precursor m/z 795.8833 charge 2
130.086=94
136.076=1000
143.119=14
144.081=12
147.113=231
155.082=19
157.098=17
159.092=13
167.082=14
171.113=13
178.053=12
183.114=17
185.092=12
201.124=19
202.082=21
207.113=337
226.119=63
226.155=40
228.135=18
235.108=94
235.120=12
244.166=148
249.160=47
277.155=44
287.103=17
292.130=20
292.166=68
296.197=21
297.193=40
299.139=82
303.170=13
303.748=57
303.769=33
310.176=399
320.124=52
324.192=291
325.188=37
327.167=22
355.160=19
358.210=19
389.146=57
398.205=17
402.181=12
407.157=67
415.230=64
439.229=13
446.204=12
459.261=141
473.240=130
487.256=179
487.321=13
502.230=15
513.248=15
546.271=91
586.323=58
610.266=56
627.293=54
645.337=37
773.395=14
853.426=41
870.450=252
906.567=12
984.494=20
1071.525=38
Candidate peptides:
#1 SFGDLSNPGAVMGNPK	99%
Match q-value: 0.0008
Species: Equus caballus
Observed mass: 1589.752 Da
Specificity: one end was not made by the enzyme
Interpreted peaks:
  147.11 y1
  244.17 y2
  358.21 y3
  415.23 y4
  546.27 y5
  645.34 y6
  773.40 y8
  870.45 y9
  984.49 y10
  1071.53 y11
  235.11 b2
  292.13 b3
  407.16 b4
  130.09 y1-NH3
  226.16 y2-H2O
  398.21 y4-NH3
  853.43 y9-NH3
  389.15 b4-H2O
  502.23 b5-H2O
  207.11 a2
  226.12 internal PGA
  228.14 internal GAV
  320.12 internal FGD
  325.19 internal PGAV
  402.18 internal VMGN
  513.25 internal PGAVMG

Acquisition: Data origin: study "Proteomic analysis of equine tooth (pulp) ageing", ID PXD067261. The biological material was derived from Equus caballus. The digestion used trypsin. Measurements were performed with Q Exactive HF as the instrument.